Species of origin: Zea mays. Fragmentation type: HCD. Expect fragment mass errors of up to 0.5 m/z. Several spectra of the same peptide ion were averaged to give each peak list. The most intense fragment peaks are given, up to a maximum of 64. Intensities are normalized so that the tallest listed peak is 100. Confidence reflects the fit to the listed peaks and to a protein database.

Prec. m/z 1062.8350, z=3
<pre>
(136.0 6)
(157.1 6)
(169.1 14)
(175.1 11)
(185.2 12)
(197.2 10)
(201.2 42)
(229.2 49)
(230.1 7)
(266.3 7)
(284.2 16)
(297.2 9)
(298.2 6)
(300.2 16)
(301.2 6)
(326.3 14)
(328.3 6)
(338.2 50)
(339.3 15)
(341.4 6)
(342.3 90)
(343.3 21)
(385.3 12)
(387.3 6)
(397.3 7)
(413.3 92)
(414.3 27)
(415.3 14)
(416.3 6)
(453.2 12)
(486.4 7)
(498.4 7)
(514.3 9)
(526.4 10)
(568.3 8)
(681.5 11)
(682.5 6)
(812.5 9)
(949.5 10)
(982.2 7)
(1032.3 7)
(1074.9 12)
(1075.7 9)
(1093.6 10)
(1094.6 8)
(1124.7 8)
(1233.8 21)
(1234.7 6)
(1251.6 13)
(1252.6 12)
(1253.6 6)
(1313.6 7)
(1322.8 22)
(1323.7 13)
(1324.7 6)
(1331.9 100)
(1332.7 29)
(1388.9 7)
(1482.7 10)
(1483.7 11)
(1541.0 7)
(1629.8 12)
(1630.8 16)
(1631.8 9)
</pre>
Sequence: DILAIPVSMVSSGSSIFC[Carbamidomethyl]AGTGSHMLDDYR
How sure: 99%
Could also be: none
Mods: carbamidomethylation on C18
Share of listed intensity explained: 53%
Backbone bonds with an ion: 16 of 29
Order not shown by the fragments: D1-I2, P6-V10, S11-I16, C18-A19, G20-T21, G22-S23
Assigned peaks: 136.0 [immonium Y], 157.1 [y1-H2O], 175.1 [y1], 201.2 [a2], 229.2 [b2], 338.2 [y2], 341.4 [y5 2+], 342.3 [b3], 385.3 [a4], 413.3 [b4], 414.3 [b4 M+1], 453.2 [y3], 498.4 [a5], 526.4 [b5], 568.3 [y4], 681.5 [y5], 682.5 [y5 M+1], 812.5 [y6], 949.5 [y7], 1074.9 [y20 2+], 1093.6 [y9], 1094.6 [y9 M+1], 1251.6 [y11], 1252.6 [y11 M+1], 1482.7 [y13], 1483.7 [y13 M+1], 1629.8 [y14]